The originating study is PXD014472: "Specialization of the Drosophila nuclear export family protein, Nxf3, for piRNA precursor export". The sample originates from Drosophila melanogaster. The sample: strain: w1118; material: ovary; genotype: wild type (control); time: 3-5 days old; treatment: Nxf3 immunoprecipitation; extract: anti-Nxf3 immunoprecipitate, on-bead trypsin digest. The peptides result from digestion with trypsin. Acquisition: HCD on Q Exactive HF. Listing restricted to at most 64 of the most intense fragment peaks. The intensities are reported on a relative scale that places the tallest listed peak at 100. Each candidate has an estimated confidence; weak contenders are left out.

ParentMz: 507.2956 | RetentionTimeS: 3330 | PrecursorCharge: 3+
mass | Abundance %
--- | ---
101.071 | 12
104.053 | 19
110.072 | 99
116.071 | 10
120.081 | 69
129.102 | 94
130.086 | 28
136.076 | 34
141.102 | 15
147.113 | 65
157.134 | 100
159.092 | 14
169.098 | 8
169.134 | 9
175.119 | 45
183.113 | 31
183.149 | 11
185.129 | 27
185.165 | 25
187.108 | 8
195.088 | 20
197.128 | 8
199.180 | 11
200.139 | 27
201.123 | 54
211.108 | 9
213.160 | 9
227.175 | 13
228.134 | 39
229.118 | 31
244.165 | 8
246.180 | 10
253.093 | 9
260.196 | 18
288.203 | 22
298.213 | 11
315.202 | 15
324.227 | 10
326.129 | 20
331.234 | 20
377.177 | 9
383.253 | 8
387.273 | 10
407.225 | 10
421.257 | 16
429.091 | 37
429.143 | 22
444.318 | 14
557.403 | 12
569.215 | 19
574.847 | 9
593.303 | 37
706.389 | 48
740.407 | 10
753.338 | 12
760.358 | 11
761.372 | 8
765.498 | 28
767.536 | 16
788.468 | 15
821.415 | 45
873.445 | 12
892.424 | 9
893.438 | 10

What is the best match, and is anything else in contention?
ALMGHQDPLLLALK
Confidence in the match: almost certain

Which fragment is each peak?
Q immonium 101.071 | M immonium 104.053 | H immonium 110.072 | y1-H2O 129.102 | y1-NH3 130.086 | y1 147.113 | a2 157.134 | b2 185.129 | y2 260.196 | internal LLA 298.213 | internal PLL 324.227 | internal MGH 326.129 | y3 331.234 | y4 444.318 | y5 557.403 | b7 753.338 | y7 767.536